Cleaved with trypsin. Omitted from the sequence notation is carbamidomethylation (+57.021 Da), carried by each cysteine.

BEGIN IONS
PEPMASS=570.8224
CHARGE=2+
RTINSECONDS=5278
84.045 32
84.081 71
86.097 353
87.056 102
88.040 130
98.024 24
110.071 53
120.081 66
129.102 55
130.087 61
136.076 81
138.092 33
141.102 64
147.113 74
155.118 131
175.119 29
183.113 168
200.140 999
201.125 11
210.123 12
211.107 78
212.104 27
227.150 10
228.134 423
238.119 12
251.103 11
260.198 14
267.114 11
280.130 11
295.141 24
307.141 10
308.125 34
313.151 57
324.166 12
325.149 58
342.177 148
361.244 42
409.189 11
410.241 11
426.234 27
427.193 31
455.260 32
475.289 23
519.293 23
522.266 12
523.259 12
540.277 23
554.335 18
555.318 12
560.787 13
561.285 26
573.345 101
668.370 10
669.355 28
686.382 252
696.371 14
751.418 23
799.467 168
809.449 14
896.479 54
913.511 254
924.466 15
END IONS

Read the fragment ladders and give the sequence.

The precursor at m/z 570.8224, charge 2+, has a neutral mass of 1139.630 Da.

With water plus a proton (19.018) as the starting point, the y ladder from the C-terminus reads:
y1 147.113: +128.095 = K
y2 260.198: +113.085 = L/I
y3 361.244: +101.046 = T
y4 475.289: +114.045 = N
y6 686.382: +211.093 = tentatively N + P, order unknown
y7 799.467: +113.085 = L/I
y8 913.511: +114.044 = N
How far from the last y ion to MH+? 227.13 = tentatively A + R, or L/I + N, or Q + V, order unknown

Reading the b ions from the N-terminus, with a proton (1.007) as the start:
b2 228.134: +227.127 = tentatively A + R, or L/I + N, or Q + V, order unknown
b3 342.177: +114.043 = N
b4 455.260: +113.083 = L/I

Reading, N- to C-terminus: [227.127 Da]NL[211.093 Da]NTLK (unresolved stretches are given as masses). Read L as L or I.

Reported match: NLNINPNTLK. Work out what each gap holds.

227.127 Da is NL, whose residues add up to 227.127.
211.093 Da is NP, whose residues add up to 211.096.
Whole peptide: calculated 1139.630 Da, measured 1139.630.

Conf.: very high
Fragment ions:
84.081 → imm K-NH3
86.097 → imm L/I
87.056 → a1
129.102 → y1-H2O
130.087 → y1-NH3
147.113 → y1
200.140 → a2
210.123 → b2-H2O
211.107 → b2-NH3
212.104 → internal NP
228.134 → b2
260.198 → y2
295.141 → internal PNT-H2O
313.151 → internal PNT
324.166 → b3-H2O
325.149 → b3-NH3
342.177 → b3
361.244 → y3
426.234 → internal PNTL
427.193 → internal NPNT
455.260 → b4
475.289 → y4
554.335 → y5-H2O
555.318 → y5-NH3
668.370 → y6-H2O
669.355 → y6-NH3
686.382 → y6
799.467 → y7
896.479 → y8-NH3
913.511 → y8